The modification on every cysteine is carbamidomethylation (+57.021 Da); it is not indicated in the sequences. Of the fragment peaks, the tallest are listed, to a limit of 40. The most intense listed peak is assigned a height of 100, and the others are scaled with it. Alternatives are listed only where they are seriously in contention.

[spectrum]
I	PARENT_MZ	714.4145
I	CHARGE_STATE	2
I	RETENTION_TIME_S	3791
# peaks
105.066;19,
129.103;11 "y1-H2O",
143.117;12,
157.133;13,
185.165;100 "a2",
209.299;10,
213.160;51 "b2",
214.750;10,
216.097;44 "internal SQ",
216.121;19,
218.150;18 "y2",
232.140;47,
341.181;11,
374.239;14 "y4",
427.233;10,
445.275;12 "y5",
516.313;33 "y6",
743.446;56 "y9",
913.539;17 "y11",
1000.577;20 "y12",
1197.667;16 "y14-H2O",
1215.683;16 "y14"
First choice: LVSQSGIGAVAAGVAK (prob. 0.99)
Formula: C62H110N18O20; Theoretical neutral mass: 1426.8144 Da; Precursor error: +0.0 ppm; Intensity explained: 73%; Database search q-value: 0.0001; Observed mass: 1426.814 Da; Residues the ladder does not order: L1-V2, S3-Q4, G6-I7, G8-V10, G13-V14, A15-K16

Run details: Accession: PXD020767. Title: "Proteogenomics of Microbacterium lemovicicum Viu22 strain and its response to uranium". The sample derives from Microbacterium sp. LEw-1055. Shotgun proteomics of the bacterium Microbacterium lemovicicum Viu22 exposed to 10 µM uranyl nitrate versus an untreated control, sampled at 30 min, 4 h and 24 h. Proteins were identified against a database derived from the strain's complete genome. Sample conditions: strain: Viu22. Digestion protease: trypsin. The peptides were measured on Q Exactive HF.